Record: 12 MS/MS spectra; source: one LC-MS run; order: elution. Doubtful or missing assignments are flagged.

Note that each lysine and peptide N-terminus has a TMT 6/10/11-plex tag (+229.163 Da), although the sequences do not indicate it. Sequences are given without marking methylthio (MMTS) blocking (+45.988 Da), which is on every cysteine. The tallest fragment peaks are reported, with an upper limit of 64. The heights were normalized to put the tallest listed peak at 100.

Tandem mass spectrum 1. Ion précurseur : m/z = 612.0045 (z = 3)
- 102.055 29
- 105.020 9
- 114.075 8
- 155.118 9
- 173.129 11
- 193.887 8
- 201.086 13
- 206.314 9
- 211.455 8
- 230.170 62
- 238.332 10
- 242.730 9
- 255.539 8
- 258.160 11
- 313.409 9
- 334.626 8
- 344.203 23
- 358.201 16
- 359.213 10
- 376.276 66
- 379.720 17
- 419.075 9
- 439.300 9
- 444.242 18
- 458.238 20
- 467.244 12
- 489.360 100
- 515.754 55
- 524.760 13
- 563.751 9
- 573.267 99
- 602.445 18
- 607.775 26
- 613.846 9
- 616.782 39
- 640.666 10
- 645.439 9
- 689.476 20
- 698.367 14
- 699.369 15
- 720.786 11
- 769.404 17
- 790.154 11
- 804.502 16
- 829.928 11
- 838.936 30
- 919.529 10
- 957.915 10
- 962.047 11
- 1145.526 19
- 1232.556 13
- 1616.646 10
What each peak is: 376.276 y1 +K, 489.360 y2 +L, 602.445 y3 +I, 689.476 y4 +S, 804.502 y5 +D, 919.529 y6 +D, 359.213 b1 +E, 258.160 b2^2+ +R, 358.201 b4^2+ +AE, 458.238 b6^2+ +AE, 515.754 b7^2+ +D, 1145.526 b8 +D, 573.267 b8^2+, 1232.556 b9 +S, 616.782 b9^2+, 698.367 b4-NH3, 769.404 b5-NH3, 607.775 b9-H2O^2+, 201.086 int. AE, 102.055 E immonium, 230.170 whole tag
ID: ERAEAEDDSILK
Posterior probability: 99%
Calculated monoisotopic mass: 1832.9886 Da
Bonds covered: 9 of 11

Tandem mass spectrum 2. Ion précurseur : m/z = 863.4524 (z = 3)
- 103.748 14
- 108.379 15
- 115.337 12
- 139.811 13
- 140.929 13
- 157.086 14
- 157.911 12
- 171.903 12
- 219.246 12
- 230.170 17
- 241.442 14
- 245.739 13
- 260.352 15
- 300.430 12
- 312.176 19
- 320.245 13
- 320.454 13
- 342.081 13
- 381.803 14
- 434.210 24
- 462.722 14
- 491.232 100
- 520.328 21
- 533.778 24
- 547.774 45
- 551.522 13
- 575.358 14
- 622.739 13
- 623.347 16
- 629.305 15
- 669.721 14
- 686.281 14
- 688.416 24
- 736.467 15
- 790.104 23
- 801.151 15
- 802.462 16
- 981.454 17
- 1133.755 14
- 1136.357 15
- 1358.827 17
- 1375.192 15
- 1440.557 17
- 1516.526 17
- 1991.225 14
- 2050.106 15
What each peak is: 520.328 y3 +GSK, 688.416 y5 +PA, 802.462 y6 +N, 623.347 b4, 312.176 b4^2+, 434.210 b6^2+ +ED, 462.722 b7^2+ +G, 981.454 b8 +G, 491.232 b8^2+, 547.774 b9^2+ +I, 629.305 b10^2+ +Y, 230.170 whole tag
ID: NAAHEDGGIYSLTVENPAGSK
Posterior probability: 90%
Calculated monoisotopic mass: 2587.3284 Da
Bonds covered: 9 of 20

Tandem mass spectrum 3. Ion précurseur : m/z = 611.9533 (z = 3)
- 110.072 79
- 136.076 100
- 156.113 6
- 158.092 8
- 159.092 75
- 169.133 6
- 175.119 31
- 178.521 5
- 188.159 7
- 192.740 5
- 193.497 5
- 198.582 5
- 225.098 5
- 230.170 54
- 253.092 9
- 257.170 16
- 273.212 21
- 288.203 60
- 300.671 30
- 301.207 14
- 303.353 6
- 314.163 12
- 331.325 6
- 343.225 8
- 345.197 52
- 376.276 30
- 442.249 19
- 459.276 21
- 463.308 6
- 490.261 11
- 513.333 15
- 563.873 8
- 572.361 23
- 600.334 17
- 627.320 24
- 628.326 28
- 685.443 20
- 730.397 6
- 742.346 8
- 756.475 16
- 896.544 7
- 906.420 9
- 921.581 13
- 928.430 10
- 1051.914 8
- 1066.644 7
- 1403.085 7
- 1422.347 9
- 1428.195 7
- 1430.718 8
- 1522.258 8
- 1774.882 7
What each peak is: 175.119 y1 +R, 288.203 y2 +L, 490.261 y4 +SD, 627.320 y5 +H, 314.163 y5^2+, 742.346 y6 +D, 928.430 y7 +W, 345.197 b1 +D, 442.249 b2 +P, 628.326 b3 +W, 906.420 b5 +YD, 158.092 y1-NH3, 600.334 a3, 225.098 int. HS, 253.092 int. DH, 110.072 H immonium, 136.076 Y immonium, 159.092 W immonium, 230.170 whole tag
ID: DPWYDWDHSDLR
Posterior probability: 99%
Calculated monoisotopic mass: 1832.8321 Da
Bonds covered: 9 of 11

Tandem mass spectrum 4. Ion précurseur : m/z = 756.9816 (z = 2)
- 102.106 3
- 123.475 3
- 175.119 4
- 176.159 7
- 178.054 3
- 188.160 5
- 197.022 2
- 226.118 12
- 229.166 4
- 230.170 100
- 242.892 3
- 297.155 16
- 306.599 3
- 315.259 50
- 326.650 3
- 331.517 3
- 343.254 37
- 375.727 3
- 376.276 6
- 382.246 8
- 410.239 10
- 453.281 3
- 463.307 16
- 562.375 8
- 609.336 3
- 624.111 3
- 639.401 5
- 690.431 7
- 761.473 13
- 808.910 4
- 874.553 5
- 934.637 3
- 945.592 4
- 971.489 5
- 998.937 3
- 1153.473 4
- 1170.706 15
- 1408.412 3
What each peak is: 376.276 y1 +K, 463.307 y2 +S, 562.375 y3 +V, 690.431 y4 +Q, 761.473 y5 +A, 874.553 y6 +I, 945.592 y7 +A, 1170.706 y9 +PQ, 343.254 b1 +I, 639.401 b4 +PQA, 315.259 a1, 226.118 int. PQ, 297.155 int. PQA, 410.239 int. PQAI, 609.336 int. PQAIAQ, 230.170 whole tag
ID: IPQAIAQVSK
Posterior probability: 99%
Calculated monoisotopic mass: 1511.9441 Da
Bonds covered: 8 of 9

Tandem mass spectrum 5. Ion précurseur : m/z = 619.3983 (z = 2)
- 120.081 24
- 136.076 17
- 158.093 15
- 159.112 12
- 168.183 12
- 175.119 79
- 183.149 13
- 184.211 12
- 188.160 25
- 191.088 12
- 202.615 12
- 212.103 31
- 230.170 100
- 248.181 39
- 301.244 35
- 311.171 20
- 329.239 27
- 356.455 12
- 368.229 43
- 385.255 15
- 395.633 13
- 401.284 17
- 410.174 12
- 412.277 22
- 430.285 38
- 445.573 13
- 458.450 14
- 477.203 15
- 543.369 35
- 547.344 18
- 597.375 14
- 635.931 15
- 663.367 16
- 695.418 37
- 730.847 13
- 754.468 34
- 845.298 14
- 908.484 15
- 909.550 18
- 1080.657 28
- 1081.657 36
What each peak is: 175.119 y1 +R, 385.255 y3 +PI, 695.418 y6 +PNV, 909.550 y8 +TI, 329.239 b1 +V, 430.285 b2 +T, 543.369 b3 +I, 754.468 b5 +PN, 158.093 y1-NH3, 368.229 y3-NH3, 412.277 b2-H2O, 301.244 a1, 212.103 int. PN, 311.171 int. PNV, 230.170 whole tag
ID: VTIPNVPIR
Posterior probability: 98%
Calculated monoisotopic mass: 1236.7757 Da
Bonds covered: 6 of 8

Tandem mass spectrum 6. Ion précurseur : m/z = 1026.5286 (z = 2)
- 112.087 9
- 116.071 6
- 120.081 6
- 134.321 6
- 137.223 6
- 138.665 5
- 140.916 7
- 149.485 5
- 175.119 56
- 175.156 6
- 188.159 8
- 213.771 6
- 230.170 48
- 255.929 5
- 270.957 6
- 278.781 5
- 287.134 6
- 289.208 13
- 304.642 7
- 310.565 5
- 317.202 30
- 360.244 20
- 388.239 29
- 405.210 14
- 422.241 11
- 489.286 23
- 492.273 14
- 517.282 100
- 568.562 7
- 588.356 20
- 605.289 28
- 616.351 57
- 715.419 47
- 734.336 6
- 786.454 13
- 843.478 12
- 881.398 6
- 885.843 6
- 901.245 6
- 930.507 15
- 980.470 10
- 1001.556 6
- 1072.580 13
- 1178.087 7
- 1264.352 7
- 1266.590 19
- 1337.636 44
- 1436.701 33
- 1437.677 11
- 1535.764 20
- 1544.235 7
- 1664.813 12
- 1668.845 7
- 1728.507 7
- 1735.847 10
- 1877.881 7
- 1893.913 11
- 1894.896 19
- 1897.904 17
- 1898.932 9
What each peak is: 175.119 y1 +R, 405.210 y3 +TE, 605.289 y5 +AE, 734.336 y6 +E, 881.398 y7 +F, 980.470 y8 +V, 1266.590 y12, 1337.636 y13 +A, 1436.701 y14 +V, 1535.764 y15 +V, 1664.813 y16 +E, 1735.847 y17 +A, 317.202 b1 +S, 388.239 b2 +A, 517.282 b3 +E, 616.351 b4 +V, 715.419 b5 +V, 786.454 b6 +A, 843.478 b7 +G, 930.507 b8 +S, 1001.556 b9 +A, 1072.580 b10 +A, 287.134 y2-NH3, 289.208 a1, 360.244 a2, 489.286 a3, 588.356 a4, 112.087 R-NH3 immonium, 120.081 F immonium, 230.170 whole tag
ID: SAEVVAGSAAVFEAETER
Posterior probability: 99%
Calculated monoisotopic mass: 2051.0374 Da
Bonds covered: 15 of 17

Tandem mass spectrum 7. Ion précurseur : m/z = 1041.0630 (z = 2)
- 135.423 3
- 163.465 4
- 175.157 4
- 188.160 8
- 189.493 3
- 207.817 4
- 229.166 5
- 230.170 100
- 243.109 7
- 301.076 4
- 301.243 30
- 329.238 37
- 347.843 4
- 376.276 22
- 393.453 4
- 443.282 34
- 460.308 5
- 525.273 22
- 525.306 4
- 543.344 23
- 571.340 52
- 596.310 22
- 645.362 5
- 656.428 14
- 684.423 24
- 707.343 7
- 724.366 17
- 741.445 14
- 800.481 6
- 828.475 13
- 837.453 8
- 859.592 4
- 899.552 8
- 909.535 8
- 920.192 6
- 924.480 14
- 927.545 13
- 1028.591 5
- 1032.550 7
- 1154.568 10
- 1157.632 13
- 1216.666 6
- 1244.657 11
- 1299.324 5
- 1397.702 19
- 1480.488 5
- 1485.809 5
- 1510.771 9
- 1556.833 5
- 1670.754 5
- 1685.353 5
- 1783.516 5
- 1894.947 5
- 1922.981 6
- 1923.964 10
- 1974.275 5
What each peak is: 376.276 y1 +K, 525.273 y2 +C, 596.310 y3 +A, 724.366 y4 +Q, 837.453 y5 +I, 924.480 y6 +S, 1154.568 y8 +TE, 1397.702 y11 +GSV, 1510.771 y12 +I, 329.238 b1 +V, 443.282 b2 +N, 571.340 b3 +Q, 684.423 b4 +I, 741.445 b5 +G, 828.475 b6 +S, 927.545 b7 +V, 1028.591 b8 +T, 1157.632 b9 +E, 1244.657 b10 +S, 1485.809 b12 +IQ, 1556.833 b13 +A, 707.343 y4-NH3, 909.535 b7-H2O, 301.243 a1, 543.344 a3, 656.428 a4, 800.481 a6, 899.552 a7, 1216.666 a10, 1032.550 prec-NH3^2+, 243.109 int. NQ, 230.170 whole tag
ID: VNQIGSVTESIQACK
Posterior probability: 50%
Competing matches: VNQIGSVTESLQACK - 50%
The I/L forms fit the peaks equally well.

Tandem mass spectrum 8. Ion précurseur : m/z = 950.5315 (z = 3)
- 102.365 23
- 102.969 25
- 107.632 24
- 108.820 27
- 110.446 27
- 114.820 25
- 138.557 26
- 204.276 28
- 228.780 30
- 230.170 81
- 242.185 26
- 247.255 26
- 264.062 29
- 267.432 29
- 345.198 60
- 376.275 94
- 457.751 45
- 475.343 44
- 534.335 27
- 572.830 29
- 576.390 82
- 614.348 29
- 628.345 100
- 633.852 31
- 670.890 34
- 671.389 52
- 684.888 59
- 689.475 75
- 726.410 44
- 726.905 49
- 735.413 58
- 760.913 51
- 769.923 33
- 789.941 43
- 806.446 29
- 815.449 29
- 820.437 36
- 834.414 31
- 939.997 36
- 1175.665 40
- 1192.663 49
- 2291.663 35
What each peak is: 376.275 y1 +K, 475.343 y2 +V, 576.390 y3 +T, 689.475 y4 +L, 345.198 b1 +D, 628.345 b9^2+, 684.888 b10^2+ +I, 735.413 b11^2+ +T, 726.410 b11-H2O^2+, 726.905 b11-NH3^2+, 769.923 b12-H2O^2+, 820.437 b13-H2O^2+, 230.170 whole tag
ID: DIRPSDITQITSTPTSSMLTVK
Posterior probability: 90%
Calculated monoisotopic mass: 2848.5622 Da
Bonds covered: 8 of 21

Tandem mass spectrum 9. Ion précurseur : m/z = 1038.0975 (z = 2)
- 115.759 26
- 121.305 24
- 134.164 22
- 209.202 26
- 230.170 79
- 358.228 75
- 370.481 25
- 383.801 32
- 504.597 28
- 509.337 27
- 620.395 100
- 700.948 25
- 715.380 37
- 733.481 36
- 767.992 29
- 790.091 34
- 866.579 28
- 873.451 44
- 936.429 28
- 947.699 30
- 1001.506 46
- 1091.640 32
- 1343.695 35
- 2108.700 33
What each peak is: 620.395 y3 +PFK, 733.481 y4 +L, 358.228 b1 +Q, 715.380 b4 +VEE, 873.451 b6 +GT, 1001.506 b7 +Q, 230.170 whole tag
ID: QVEEGTQVLELPFK
Posterior probability: 90%
Calculated monoisotopic mass: 2074.1716 Da
Bonds covered: 6 of 13

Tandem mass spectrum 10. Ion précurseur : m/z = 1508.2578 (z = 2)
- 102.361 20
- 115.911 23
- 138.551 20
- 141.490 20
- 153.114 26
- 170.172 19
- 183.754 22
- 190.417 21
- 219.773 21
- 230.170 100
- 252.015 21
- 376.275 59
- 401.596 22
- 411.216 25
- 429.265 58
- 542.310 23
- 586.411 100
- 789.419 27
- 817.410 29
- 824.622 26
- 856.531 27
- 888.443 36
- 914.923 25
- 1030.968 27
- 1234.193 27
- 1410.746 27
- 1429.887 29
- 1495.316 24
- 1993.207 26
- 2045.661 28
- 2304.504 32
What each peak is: 376.275 y1 +K, 586.411 y3 +PI, 429.265 b2 +AQ, 817.410 b5 +MQE, 888.443 b6 +A, 230.170 whole tag
ID: AQMQEAMTQEVSDVFSDTTTPIK
Posterior probability: 60%

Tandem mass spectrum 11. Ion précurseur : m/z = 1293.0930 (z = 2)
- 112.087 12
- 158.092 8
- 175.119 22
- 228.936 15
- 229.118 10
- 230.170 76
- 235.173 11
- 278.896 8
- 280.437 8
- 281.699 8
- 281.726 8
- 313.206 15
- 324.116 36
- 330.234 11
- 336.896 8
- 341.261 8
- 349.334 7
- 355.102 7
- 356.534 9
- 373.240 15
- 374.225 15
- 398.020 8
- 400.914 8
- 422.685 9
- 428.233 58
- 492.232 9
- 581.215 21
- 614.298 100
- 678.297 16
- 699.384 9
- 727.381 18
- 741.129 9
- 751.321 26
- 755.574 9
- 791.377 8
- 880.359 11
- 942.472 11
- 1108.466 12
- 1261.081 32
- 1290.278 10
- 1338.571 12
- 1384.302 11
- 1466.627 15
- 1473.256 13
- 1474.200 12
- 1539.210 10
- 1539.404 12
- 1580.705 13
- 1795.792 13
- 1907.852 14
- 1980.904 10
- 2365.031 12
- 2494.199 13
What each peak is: 175.119 y1 +R, 324.116 y2 +C, 581.215 y4 +QE, 751.321 y6 +AV, 880.359 y7 +E, 1108.466 y9 +VE, 1338.571 y11 +TE, 1466.627 y12 +Q, 492.232 b2 +M[Oxidation]D, 678.297 b4 +AD, 791.377 b5 +L, 158.092 y1-NH3, 428.233 b2-CH4SO, 614.298 b4-CH4SO, 727.381 b5-CH4SO, 942.472 b7-CH4SO, 1261.081 prec-CH4SO^2+, 112.087 R-NH3 immonium, 230.170 whole tag
ID: M[Oxidation]DADLSQLQTEVEEAVQECR
Posterior probability: 99%
Calculated monoisotopic mass: 2584.1658 Da
Bonds covered: 11 of 19

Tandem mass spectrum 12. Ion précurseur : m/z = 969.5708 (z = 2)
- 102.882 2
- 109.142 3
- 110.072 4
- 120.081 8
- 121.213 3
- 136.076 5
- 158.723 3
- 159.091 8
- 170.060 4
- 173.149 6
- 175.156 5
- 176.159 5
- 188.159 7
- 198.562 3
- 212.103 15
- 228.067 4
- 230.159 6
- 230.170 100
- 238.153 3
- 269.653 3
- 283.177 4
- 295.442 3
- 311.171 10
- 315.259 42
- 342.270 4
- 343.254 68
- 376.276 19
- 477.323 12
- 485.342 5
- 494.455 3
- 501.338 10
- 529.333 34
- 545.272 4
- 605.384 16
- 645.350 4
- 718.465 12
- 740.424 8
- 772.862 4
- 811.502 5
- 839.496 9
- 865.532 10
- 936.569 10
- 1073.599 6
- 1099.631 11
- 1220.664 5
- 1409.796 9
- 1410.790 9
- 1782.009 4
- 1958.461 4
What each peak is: 376.276 y1 +K, 477.323 y2 +T, 605.384 y3 +Q, 718.465 y4 +L, 865.532 y5 +F, 936.569 y6 +A, 1099.631 y7 +Y, 1409.796 y10 +PNV, 343.254 b1 +I, 529.333 b2 +W, 740.424 b4 +PN, 839.496 b5 +V, 1073.599 b7 +YA, 1220.664 b8 +F, 315.259 a1, 501.338 a2, 811.502 a5, 212.103 int. PN, 311.171 int. PNV, 545.272 int. PNVYA, 120.081 F immonium, 136.076 Y immonium, 159.091 W immonium, 230.170 whole tag, 1410.790 y10 isotope
ID: IWPNVYAFLQTK
Posterior probability: 99%
Calculated monoisotopic mass: 1937.1181 Da
Bonds covered: 10 of 11

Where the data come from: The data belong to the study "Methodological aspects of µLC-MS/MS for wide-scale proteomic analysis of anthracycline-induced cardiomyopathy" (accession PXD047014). In terms of species, the sample is from Oryctolagus cuniculus. Digestion enzyme: trypsin. These are HCD spectra acquired on Q Exactive.